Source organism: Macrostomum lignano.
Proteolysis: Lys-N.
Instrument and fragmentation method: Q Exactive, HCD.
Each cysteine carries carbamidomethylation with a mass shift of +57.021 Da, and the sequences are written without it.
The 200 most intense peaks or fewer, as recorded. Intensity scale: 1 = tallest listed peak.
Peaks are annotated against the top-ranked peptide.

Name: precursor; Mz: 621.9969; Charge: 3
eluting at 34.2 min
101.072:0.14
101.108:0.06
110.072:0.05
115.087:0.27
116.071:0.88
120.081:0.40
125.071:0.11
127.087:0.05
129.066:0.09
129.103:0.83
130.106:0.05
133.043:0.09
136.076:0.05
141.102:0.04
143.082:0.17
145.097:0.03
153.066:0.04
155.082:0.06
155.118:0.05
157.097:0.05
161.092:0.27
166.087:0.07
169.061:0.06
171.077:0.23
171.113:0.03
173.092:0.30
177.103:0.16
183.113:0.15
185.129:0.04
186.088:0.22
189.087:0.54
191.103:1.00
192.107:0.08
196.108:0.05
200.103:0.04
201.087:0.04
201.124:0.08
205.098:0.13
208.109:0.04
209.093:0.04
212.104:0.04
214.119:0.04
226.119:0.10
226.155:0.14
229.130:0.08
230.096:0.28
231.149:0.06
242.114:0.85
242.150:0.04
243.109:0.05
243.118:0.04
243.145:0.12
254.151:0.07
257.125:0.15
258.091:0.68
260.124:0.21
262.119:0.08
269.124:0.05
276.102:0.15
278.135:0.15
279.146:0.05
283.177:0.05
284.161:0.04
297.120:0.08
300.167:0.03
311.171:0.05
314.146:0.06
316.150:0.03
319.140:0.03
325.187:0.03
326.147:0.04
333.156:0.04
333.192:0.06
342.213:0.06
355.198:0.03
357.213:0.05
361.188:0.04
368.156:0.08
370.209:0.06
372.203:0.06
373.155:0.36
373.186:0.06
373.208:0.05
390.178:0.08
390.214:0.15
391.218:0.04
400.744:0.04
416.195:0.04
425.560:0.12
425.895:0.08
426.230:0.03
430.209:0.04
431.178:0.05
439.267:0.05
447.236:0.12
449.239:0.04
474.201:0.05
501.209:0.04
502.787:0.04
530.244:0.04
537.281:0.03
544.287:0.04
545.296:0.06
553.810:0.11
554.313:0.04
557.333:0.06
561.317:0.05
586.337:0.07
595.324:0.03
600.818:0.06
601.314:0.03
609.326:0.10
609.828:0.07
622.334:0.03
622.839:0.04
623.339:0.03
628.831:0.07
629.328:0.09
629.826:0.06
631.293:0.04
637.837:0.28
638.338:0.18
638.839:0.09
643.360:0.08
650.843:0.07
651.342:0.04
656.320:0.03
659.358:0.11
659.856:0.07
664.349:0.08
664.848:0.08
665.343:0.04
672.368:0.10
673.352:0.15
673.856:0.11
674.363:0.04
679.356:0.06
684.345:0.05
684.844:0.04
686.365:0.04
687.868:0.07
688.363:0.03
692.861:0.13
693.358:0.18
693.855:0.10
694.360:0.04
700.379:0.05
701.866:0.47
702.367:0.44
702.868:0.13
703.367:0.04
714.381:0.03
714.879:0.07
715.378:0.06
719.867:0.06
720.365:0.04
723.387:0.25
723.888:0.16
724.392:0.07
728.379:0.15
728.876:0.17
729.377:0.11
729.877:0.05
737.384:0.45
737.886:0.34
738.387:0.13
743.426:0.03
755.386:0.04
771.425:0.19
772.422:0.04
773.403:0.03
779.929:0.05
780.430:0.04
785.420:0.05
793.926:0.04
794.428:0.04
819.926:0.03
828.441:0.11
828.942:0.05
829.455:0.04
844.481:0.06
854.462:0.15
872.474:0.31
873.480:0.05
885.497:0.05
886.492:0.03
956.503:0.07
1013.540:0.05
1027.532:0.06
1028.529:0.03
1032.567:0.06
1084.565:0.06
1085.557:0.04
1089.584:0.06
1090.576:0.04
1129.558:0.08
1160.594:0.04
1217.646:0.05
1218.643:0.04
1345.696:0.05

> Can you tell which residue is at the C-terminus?
A, that is, alanine.

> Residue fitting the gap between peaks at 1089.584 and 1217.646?
A residue mass of 128.059, that of glutamine (Q), matches the observed gap of 128.062.

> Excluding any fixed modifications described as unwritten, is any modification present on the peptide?
No.

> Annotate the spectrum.
101.072	imm Q
101.108	a1
120.081	imm F
173.092	y2-H2O
186.088	GAG internal
191.103	y2
192.107	y2 isotope
200.103	AGA internal
214.119	GVG internal
226.119	b2-NH3
242.150	GAL internal
243.109	GQG internal
243.145	b2
257.125	QGA internal
260.124	y3-H2O
262.119	GFG internal
278.135	y3
283.177	GPK internal
314.146	GQGA internal
319.140	NFG internal
333.156	FGQ internal
342.213	KGVG internal
361.188	GVGF internal
372.203	b3-H2O
373.186	b3-NH3
373.208	y4-H2O
390.178	GFGQ internal
390.214	b3
391.218	b3 isotope
416.195	NFGP internal
430.209	b4-NH3
439.267	PKGVG internal
447.236	b4
544.287	b5
545.296	b11^2+
586.337	PKGVGF internal
600.818	b12-NH3^2+
609.326	b12^2+
609.828	b12^2+ isotope
628.831	b13-H2O^2+
629.328	y8-H2O
637.837	b13^2+
638.338	b13^2+ isotope
638.839	b13^2+ 2nd isotope
664.349	b14-H2O^2+
664.848	b14-H2O^2+ isotope
673.352	b14^2+
673.856	b14^2+ isotope
674.363	b14^2+ 2nd isotope
692.861	b15-H2O^2+
693.358	b15-NH3^2+
693.855	b15-NH3^2+ isotope
694.360	b15-NH3^2+ 2nd isotope
701.866	b15^2+
702.367	b15^2+ isotope
702.868	b15^2+ 2nd isotope
703.367	b15^2+ 3rd isotope
728.379	b16-H2O^2+
728.876	b16-NH3^2+
729.377	b16-NH3^2+ isotope
729.877	b16-NH3^2+ 2nd isotope
737.384	b16^2+
737.886	b16^2+ isotope
738.387	b16^2+ 2nd isotope
785.420	b17-NH3^2+
793.926	b17^2+
794.428	b17^2+ isotope
828.441	b18-H2O^2+
828.942	b18-H2O^2+ isotope
885.497	b9
1032.567	b10
1089.584	b11
1217.646	b12
1218.643	b12 isotope
1345.696	b14

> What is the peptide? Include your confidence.
- KNFGPKGVGFGQGAGALSTA	99%
Likely co-fragmented peptide: KIDSLDVTPCP (2+, m/z 622.82): y1 116.071, y2 276.102, b3 357.213, y3 373.155, y4 474.201, b5 557.333, b7 771.425, b8 872.474, b10 1129.558